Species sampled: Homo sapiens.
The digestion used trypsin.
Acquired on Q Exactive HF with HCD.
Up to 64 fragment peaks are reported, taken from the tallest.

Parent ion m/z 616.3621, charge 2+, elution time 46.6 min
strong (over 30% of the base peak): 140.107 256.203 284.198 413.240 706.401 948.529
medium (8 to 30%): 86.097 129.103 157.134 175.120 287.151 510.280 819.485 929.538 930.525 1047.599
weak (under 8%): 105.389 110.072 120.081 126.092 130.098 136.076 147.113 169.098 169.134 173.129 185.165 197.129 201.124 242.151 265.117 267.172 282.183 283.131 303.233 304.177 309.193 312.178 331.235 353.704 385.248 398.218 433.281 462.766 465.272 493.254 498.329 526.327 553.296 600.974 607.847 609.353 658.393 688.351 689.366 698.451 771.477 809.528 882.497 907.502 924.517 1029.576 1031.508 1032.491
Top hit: K(prop)VELPVPTHR (90%)
Error: +1.0 ppm
Matched intensity: 65%
Bonds covered: 8 of 9
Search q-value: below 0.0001
Species: Homo sapiens
Observed mass: 1230.710 Da
Matched peaks: 175.120: y1, 312.178: y2, 510.280: y4, 609.353: y5, 706.401: y6, 353.704: y6²⁺, 948.529: y8, 1047.599: y9, 284.198: b2, 413.240: b3, 526.327: b4, 493.254: y4-NH3, 930.525: y8-H2O, 267.172: b2-NH3, 157.134: a1, 256.203: a2, 385.248: a3, 498.329: a4, 607.847: p-NH3²⁺, 169.134: int. PV-CO, 197.129: int. PV, 86.097: imm L/I, 110.072: imm H